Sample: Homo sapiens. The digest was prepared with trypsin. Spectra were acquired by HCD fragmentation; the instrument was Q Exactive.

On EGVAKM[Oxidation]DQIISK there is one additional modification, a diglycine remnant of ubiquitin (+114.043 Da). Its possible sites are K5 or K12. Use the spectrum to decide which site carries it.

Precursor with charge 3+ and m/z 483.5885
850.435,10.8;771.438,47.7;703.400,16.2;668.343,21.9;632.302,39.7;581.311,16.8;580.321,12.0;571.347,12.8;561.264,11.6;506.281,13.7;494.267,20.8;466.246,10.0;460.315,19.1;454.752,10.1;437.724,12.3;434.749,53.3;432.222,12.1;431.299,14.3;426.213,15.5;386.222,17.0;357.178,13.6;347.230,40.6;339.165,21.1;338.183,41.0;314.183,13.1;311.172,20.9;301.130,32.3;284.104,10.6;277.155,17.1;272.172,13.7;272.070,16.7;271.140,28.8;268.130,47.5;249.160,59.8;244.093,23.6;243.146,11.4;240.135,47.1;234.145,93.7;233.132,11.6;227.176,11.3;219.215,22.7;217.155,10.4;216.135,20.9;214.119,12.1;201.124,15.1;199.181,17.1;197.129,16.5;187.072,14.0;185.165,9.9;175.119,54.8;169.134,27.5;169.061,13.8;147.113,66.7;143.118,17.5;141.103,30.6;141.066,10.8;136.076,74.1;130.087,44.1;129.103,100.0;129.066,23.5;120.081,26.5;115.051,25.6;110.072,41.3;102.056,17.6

K5 is the modified position, so the peptide reads EGVAK[GG]M[Oxidation]DQIISK. K5 accounts for y1 at 147.113, y2 at 234.145 and y3 at 347.230, which K12 cannot do.

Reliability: high
Ion assignments: a1 at 102.056, y1-H2O at 129.103, y1-NH3 at 130.087, y1 at 147.113, b2-H2O at 169.061, b2 at 187.072, y2-H2O at 216.135, y2 at 234.145, b3-H2O at 268.130, b4-H2O at 339.165, y3 at 347.230, b4 at 357.178, y4 at 460.315, y5-NH3 at 571.347, b5-H2O at 581.311, y6 at 703.400, y7 at 850.435